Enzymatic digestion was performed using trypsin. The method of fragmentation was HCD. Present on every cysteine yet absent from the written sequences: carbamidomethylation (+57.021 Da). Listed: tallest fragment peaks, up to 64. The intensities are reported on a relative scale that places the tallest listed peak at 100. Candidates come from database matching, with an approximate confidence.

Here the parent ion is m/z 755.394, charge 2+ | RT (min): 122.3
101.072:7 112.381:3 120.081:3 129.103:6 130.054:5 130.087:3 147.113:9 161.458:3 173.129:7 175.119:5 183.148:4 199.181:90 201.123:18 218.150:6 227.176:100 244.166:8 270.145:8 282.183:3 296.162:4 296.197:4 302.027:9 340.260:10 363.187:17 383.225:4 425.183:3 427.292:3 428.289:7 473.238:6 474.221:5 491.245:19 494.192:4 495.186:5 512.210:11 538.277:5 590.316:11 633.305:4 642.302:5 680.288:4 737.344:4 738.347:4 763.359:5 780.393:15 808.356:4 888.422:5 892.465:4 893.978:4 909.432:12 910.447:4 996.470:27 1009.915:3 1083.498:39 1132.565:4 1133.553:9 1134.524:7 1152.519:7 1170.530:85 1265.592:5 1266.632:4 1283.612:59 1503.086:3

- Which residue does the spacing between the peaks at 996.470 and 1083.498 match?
  The peaks are 87.028 apart, matching serine (S) with residue mass 87.032.

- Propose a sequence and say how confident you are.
  LLLSSSEW(kyn)VQSEK
Confidence: 90%

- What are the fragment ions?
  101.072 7 imm(Q)
112.381 3 ?
120.081 3 ?
129.103 6 y1-H2O
130.054 5 ?
130.087 3 y1-NH3
147.113 9 y1
161.458 3 ?
173.129 7 int(LS-CO)
175.119 5 ?
183.148 4 ?
199.181 90 a2
201.123 18 int(LS)
218.150 6 ?
227.176 100 b2
244.166 8 ?
270.145 8 ?
282.183 3 ?
296.162 4 ?
296.197 4 ?
302.027 9 ?
340.260 10 b3
363.187 17 y3
383.225 4 ?
425.183 3 ?
427.292 3 b4
428.289 7 ?
473.238 6 y4-H2O
474.221 5 y4-NH3
491.245 19 y4
494.192 4 int(SSEW(kyn))
495.186 5 ?
512.210 11 ?
538.277 5 ?
590.316 11 y5
633.305 4 y11-H2O++
642.302 5 ?
680.288 4 ?
737.344 4 ?
738.347 4 ?
763.359 5 y6-NH3
780.393 15 y6
808.356 4 ?
888.422 5 ?
892.465 4 ?
893.978 4 ?
909.432 12 y7
910.447 4 ?
996.470 27 y8
1009.915 3 ?
1083.498 39 y9
1132.565 4 ?
1133.553 9 ?
1134.524 7 ?
1152.519 7 y10-H2O
1170.530 85 y10
1265.592 5 y11-H2O
1266.632 4 ?
1283.612 59 y11
1503.086 3 ?